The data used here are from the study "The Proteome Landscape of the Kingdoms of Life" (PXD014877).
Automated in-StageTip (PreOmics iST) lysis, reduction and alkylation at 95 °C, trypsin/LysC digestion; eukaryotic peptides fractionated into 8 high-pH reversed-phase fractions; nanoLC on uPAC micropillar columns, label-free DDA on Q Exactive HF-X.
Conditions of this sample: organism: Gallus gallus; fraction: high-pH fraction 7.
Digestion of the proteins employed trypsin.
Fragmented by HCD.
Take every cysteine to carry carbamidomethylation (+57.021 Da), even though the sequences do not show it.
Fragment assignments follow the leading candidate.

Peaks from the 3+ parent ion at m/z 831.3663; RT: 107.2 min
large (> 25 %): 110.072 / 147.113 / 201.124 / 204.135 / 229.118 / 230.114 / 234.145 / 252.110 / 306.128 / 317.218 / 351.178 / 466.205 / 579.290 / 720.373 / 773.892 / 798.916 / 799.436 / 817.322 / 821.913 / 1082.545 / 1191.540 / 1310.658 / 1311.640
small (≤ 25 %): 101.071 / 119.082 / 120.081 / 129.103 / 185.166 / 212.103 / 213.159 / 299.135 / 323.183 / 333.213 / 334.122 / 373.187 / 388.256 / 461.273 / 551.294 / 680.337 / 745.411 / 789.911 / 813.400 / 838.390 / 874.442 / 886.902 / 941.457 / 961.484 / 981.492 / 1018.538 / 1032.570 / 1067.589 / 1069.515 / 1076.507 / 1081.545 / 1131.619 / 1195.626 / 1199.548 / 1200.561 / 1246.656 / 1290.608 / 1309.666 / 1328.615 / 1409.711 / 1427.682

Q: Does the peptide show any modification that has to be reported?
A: Modifications to report: none.

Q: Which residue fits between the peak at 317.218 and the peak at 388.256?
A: The spacing comes out at 71.038. That corresponds to alanine (A), residue mass 71.037.

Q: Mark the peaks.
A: 1191.540 = y11+ | 201.124 = a2+ | 204.135 = y2+ | 229.118 = b2+ | 817.322 = b8+ | 317.218 = y3+ | 147.113 = y1+ | 961.484 = y9+ | 129.103 = y1-H2O+ | 838.390 = y16++ | 388.256 = y4+ | 1076.507 = y10+ | 745.411 = y7+ | 1290.608 = y12+ | 299.135 = internal-PNS

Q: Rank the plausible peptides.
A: DLSEGEDAPNSSVDDSEEDLALGK [almost certain, 99%]
Probable second peptide in the scan: GGHVDLTM[Oxidation]LGAMQVSK, charge 2, m/z 830.41; its peaks: 234.145 = y2+ | 252.110 = b3+ | 333.213 = y3+ | 351.178 = b4+ | 461.273 = y4+ | 466.205 = b5+ | 579.290 = b6+ | 680.337 = b7+ | 720.373 = y7+ | 1081.545 = y10+ | 1199.548 = b12+